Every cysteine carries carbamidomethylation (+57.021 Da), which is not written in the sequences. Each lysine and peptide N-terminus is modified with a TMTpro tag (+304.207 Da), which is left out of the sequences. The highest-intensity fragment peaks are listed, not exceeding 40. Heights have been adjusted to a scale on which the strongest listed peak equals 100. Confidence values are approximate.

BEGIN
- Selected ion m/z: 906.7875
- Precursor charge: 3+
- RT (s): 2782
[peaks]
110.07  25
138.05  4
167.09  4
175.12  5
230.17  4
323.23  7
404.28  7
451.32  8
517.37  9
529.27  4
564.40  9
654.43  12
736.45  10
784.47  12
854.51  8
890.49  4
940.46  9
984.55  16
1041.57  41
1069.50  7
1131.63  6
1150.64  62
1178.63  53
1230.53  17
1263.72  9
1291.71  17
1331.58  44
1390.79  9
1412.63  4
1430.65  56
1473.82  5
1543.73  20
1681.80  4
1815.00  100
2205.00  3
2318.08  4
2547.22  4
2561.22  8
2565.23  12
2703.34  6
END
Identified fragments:
imm H	110.07
y1	175.12
b1	404.28
b2	517.37
b3	654.43
b5	854.51
Putative peptide: VLHEAEGHIVTCETNTGEVYR (90%)
Modified residues: only the fixed ones
Elemental formula: C110[13C]7H185N31[15N]2O39S
Precursor error: +0.1 ppm
Explained intensity: 10%
Protein match: Small nuclear ribonucleoprotein Sm D3 (Snrpd3, A0ABK0L1P4)
Protein positions: 76-96
Species: Rattus norvegicus
Order not fixed by the main ion series: E4-A5, E6-Y20

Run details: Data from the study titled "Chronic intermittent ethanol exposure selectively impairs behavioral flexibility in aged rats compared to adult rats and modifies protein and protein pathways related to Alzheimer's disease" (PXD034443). Organism: Rattus norvegicus. Enzyme: trypsin. Tandem mass spectra were obtained on Q Exactive HF.